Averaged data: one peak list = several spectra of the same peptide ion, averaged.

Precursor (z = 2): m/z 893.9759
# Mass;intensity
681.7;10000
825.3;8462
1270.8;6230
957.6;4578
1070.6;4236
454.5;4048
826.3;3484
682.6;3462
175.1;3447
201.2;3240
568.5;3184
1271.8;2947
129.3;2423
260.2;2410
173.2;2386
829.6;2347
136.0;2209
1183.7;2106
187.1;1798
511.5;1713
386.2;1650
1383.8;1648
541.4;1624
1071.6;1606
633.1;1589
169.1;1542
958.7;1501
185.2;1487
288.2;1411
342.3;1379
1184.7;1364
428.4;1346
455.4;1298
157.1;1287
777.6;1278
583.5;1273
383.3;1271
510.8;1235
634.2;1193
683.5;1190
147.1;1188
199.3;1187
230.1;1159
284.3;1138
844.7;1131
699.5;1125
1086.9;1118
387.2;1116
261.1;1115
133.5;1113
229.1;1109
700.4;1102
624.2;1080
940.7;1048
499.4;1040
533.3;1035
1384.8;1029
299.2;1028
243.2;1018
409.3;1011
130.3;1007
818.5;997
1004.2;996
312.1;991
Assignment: SSGATISLIQFVEAAHR (confidence 99%)
Calculated mass: 1785.9373 Da; Residues whose order the peaks leave open: S1-T5, F11-A14, H16-R17
Peak annotations: 312.1 is y2 +HR, 383.3 is y3 +A, 829.6 is y7, 957.6 is y8 +Q, 1070.6 is y9 +I, 1183.7 is y10 +L, 1270.8 is y11 +S, 1383.8 is y12 +I, 157.1 is b2-H2O, 386.2 is b5-H2O, 499.4 is b6-H2O, 699.5 is b8-H2O, 147.1 is a2, 175.1 is y1 or b2, 583.5 is y5 or y10-H2O^2+, 958.7 is y8 13C, 1071.6 is y9 13C, 1184.7 is y10 13C, 1271.8 is y11 13C, 1384.8 is y12 13C

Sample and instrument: In terms of species, the sample is from Zea mays. Fragmented by HCD. Low-resolution MS/MS; allow 0.5 m/z on fragment masses.